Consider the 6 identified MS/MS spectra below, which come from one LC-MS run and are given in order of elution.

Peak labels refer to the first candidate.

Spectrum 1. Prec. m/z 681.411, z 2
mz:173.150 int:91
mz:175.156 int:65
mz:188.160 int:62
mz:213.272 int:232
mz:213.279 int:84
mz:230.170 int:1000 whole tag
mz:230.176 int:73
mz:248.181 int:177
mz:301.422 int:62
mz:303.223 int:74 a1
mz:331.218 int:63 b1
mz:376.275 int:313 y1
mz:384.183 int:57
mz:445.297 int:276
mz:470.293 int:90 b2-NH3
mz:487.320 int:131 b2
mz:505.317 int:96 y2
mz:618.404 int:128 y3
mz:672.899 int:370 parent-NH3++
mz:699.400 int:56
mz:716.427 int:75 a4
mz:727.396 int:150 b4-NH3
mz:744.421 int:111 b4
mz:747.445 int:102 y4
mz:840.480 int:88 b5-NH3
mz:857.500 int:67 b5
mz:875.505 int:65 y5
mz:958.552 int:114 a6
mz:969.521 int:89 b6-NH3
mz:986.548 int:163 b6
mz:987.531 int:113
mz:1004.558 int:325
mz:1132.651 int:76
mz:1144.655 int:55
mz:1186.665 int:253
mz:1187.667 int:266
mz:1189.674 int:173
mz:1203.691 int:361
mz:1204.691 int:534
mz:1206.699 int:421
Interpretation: [+229.1629]-TRQELEK[+229.1629], probability 99%
Intensity explained: 46%; Neutral mass: 1360.807 Da; Residues the ladder does not order: none

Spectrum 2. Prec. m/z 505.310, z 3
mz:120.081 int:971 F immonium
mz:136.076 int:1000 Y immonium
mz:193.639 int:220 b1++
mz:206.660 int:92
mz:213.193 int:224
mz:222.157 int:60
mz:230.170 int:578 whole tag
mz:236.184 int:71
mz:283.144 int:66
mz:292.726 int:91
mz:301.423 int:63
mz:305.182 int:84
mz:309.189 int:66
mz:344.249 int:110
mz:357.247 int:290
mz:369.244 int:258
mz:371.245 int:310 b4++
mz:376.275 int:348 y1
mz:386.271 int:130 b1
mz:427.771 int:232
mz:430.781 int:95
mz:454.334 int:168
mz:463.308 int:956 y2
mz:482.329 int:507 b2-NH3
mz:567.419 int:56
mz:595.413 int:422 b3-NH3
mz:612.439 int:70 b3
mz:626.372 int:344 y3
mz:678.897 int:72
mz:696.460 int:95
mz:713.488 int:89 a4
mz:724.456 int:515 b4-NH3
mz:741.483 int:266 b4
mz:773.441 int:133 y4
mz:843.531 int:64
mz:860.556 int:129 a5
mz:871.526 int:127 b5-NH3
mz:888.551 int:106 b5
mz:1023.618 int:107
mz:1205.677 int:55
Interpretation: [+229.1629]-RILEFYSK[+229.1629], probability 99%
Intensity explained: 75%; Neutral mass: 1512.908 Da; Residues the ladder does not order: none

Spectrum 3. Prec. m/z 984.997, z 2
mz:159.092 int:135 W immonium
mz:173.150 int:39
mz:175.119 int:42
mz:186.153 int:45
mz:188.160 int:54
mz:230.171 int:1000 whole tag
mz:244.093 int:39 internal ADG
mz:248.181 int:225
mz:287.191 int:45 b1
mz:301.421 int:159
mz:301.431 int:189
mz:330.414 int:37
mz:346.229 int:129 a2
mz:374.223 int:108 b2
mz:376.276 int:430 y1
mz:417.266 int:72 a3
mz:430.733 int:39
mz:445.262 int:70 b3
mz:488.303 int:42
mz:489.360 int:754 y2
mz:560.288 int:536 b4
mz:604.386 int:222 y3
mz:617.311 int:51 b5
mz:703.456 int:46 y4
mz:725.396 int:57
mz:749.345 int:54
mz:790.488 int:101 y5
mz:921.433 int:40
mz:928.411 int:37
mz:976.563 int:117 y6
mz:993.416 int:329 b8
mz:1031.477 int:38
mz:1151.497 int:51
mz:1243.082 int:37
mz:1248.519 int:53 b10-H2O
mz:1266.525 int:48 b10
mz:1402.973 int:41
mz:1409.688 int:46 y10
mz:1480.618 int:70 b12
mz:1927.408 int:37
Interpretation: [+229.1629]-GSADGC[+57.0215]TDWSVDIK[+229.1629], probability 99%
Intensity explained: 78%; Neutral mass: 1967.979 Da; Residues the ladder does not order: C6-D8

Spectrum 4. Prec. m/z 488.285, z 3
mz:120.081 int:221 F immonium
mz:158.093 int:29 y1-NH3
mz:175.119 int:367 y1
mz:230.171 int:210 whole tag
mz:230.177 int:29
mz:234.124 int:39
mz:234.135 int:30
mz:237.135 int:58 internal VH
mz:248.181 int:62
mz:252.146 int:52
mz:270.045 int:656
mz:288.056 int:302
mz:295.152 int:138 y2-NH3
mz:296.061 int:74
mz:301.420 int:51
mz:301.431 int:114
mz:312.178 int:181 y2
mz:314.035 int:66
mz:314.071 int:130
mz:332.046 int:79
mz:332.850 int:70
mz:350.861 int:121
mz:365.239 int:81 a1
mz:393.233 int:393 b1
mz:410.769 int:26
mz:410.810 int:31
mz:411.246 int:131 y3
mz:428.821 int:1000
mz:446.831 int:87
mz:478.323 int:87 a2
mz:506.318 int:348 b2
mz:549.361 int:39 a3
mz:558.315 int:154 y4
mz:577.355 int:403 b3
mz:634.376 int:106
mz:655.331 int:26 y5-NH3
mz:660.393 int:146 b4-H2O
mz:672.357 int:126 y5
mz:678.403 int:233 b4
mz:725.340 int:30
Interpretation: [+229.1629]-YLATLNFVHR, probability 99%
Intensity explained: 52%; Neutral mass: 1461.833 Da; Residues the ladder does not order: none

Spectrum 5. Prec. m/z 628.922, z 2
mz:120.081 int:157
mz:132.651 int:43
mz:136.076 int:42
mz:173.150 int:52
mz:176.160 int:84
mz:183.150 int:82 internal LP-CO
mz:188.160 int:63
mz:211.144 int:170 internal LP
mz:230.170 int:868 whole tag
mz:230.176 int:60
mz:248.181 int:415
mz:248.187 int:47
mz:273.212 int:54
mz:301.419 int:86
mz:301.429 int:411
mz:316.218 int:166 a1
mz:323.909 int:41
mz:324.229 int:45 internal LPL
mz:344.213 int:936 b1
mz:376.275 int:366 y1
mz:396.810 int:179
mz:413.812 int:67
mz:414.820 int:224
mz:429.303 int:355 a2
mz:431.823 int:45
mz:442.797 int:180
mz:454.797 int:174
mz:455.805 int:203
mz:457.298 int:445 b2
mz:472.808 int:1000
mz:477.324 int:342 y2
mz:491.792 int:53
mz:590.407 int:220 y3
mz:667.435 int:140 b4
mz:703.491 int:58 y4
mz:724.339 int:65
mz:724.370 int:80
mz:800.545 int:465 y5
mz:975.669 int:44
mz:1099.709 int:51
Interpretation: [+229.1629]-NLPLLTK[+229.1629], probability 99%
Intensity explained: 54%; Neutral mass: 1255.829 Da; Residues the ladder does not order: none

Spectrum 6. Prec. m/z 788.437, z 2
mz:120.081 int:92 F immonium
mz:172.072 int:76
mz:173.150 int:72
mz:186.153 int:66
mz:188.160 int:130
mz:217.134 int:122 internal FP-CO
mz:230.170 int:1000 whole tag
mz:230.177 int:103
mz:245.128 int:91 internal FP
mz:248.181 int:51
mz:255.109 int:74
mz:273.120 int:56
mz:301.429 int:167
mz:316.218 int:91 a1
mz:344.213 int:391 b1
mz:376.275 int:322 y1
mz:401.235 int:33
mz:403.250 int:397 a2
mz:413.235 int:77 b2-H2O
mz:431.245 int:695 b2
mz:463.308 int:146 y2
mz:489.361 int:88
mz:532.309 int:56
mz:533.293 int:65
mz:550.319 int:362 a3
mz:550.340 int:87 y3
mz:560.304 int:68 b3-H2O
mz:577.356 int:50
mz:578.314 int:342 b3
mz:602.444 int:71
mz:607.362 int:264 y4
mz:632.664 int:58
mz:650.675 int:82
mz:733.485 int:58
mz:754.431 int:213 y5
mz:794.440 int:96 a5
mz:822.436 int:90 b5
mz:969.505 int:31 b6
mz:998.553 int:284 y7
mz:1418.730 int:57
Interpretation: [+229.1629]-NSFPFFGSSK[+229.1629], probability 99%
Intensity explained: 79%; Neutral mass: 1574.859 Da; Residues the ladder does not order: P4-F5

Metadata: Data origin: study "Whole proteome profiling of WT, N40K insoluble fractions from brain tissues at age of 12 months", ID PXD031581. Material from Mus musculus was analysed. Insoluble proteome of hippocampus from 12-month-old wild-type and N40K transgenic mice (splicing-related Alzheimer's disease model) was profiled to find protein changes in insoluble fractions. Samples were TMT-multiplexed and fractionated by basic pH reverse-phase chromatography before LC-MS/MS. Sample conditions: run type: fraction series; material: hippocampus; time: 12 months of age; extract: RIPA-insoluble fraction (8 M urea, 2% SDS); tmt mix: wild type and N40K transgenic; fraction: 35. Proteins were cut into peptides with trypsin. These are HCD spectra acquired on Q Exactive HF.